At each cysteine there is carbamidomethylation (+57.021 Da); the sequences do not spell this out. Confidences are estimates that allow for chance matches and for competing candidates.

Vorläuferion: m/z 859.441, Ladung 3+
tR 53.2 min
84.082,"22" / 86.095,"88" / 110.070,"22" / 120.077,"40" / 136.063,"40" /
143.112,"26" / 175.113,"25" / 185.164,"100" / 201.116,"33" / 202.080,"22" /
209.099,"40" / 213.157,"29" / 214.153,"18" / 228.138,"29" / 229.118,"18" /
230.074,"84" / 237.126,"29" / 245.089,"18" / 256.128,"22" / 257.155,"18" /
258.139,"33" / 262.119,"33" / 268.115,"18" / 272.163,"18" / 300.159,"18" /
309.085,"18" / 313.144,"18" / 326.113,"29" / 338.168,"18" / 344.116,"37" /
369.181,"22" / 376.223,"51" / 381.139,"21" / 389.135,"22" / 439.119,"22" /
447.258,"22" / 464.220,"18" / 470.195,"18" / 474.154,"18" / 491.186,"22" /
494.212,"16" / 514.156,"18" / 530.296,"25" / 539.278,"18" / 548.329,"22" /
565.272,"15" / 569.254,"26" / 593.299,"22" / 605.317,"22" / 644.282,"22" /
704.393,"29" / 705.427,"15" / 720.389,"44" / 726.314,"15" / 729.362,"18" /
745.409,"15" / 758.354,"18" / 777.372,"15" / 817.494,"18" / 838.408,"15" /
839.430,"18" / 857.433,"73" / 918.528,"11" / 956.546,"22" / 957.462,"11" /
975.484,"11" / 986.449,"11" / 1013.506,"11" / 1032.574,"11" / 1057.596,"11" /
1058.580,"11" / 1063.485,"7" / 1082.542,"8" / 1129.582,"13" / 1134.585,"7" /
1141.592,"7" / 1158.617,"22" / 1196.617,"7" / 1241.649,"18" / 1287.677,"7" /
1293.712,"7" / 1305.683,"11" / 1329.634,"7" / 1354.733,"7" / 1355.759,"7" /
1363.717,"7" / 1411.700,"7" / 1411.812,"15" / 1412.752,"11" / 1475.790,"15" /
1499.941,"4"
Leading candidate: VINDNFGIVEGLM(+15.99)TTVHATTATQK
Confidence: probable, 90%
Chemical formula: C111H182N30O38S
Calculated monoisotopic mass: 2575.2952 Da
Explained intensity: 35%
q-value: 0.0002
Order taken from the database: V1-I2, N3-E10, M13-T14, A18-T19, T22-K24
Fragment assignments: 185.164: a2; 86.095: imm. L/I; 857.433: y8; 376.223: y3; 720.389: y7; 258.139: y2-NH3; 213.157: b2; 530.296: y5-H2O; 1158.617: b11; 84.082: imm. K-NH3; 110.070: imm. H; 447.258: y4; 548.329: y5; 956.546: y9; 729.362: y14-H2O 2+; 839.430: y8-H2O; 300.159: internal-EGL; 1475.790: y14; 1057.596: y10; 1305.683: y12; 1141.592: b11-NH3; 1287.677: y12-H2O; 1354.733: b13-CH4SO; 1355.759: b13-CH4SO 13C

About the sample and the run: Phosphopeptide enrichment by HAMMOC (hydroxy acid-modified metal oxide chromatography) followed by LC-MS/MS; some runs analyse a precipitate fraction. Enzymatic digestion was performed using trypsin.